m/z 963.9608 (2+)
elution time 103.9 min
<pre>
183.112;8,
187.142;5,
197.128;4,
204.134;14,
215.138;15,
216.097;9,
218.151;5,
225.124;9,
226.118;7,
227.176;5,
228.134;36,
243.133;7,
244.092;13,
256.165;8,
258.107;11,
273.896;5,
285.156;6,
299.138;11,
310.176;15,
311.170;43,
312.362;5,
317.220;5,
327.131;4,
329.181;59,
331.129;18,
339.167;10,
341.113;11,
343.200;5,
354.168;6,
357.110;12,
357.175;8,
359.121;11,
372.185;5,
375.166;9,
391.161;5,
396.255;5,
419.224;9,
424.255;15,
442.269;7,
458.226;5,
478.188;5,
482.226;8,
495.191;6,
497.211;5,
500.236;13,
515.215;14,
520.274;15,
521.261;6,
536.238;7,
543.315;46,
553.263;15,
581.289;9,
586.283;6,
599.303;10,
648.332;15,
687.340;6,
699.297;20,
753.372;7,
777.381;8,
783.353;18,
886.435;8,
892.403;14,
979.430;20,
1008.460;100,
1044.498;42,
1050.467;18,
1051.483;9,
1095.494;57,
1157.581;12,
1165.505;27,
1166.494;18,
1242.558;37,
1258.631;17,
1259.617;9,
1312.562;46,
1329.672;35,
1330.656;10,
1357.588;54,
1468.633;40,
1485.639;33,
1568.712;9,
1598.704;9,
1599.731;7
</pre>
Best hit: LNTLQDFSPQTEQDYK (prob. 99%)
PTMs: none | Molecular formula: C84H127N21O31 | Monoisotopic mass: 1925.9007 Da | Precursor error: +3.3 ppm | Share of listed intensity explained: 50% | Cleavages seen: 10 of 15 | Source protein: Leucine--tRNA ligase subunit beta (leuS', O67646) | Residues: 162-177 | Protein's organism: Aquifex aeolicus | Measured neutral mass: 1925.907 Da | Cleavage: one end was not made by the enzyme
Explained peaks:
- TL-CO internal, 187.142
- TL-H2O internal, 197.128
- TL internal, 215.138
- NT internal, 216.097
- PQ internal, 226.118
- b2, 228.134
- QD internal, 244.092
- EQ internal, 258.107
- y2, 310.176
- b3-H2O, 311.170
- b3, 329.181
- TLQ internal, 343.200
- LQD internal, 357.175
- QDF internal, 391.161
- b4-H2O, 424.255
- b4, 442.269
- TLQD internal, 458.226
- QDFS internal, 478.188
- y4-NH3, 536.238
- y4, 553.263
- PQTEQD internal, 699.297
- y6, 783.353
- y8, 1008.460
- y9, 1095.494
- y10, 1242.558
- y11, 1357.588
- y12-NH3, 1468.633
- y12, 1485.639
- b14-H2O, 1599.731

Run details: The sample under study is from Aquifex aeolicus. Sample conditions: strain: VF5; material: cells; medium: SME mineral medium with thiosulfate under H2/CO2; time: late exponential phase; extract: total protein extract (5% SDS), S-Trap digestion. enzyme=trypsin. The measurements used Q Exactive as the mass spectrometer and HCD for fragmentation.